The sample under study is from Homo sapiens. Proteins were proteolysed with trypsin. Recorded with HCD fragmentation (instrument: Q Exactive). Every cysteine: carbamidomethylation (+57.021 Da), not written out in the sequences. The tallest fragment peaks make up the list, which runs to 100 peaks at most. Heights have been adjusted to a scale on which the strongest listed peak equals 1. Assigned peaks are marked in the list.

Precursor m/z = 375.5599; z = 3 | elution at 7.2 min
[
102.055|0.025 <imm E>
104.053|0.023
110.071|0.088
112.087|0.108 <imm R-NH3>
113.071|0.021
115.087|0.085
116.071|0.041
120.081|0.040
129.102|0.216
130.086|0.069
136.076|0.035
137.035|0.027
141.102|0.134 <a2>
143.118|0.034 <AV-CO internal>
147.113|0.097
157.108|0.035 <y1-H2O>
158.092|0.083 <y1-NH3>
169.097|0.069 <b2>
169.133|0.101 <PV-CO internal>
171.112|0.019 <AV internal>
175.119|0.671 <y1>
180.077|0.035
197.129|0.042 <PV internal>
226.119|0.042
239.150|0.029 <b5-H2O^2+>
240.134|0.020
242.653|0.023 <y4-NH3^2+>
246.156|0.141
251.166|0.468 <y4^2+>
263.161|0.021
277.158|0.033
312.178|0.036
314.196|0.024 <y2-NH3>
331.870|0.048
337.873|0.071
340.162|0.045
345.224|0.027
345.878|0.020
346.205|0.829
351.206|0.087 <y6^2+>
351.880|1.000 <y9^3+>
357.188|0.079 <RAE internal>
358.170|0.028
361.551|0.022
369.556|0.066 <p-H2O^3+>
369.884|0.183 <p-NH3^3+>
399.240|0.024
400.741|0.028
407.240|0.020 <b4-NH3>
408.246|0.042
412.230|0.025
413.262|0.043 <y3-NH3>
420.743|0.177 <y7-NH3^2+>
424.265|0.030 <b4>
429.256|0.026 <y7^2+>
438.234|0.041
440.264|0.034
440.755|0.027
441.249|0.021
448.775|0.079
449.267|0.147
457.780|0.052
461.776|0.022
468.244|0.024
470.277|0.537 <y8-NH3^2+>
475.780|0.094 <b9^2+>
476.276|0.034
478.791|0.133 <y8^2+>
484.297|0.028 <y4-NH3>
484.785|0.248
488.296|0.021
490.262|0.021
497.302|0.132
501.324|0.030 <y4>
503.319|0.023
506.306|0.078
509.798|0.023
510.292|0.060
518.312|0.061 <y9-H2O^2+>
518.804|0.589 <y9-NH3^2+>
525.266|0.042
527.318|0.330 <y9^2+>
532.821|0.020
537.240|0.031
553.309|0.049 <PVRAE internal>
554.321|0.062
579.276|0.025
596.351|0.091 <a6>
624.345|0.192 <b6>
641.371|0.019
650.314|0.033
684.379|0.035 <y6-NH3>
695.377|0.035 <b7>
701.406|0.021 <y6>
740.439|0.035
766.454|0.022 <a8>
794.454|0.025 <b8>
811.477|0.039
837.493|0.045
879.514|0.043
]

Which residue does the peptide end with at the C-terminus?
Arginine [R].

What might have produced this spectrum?
APVRAEAVRR (99%)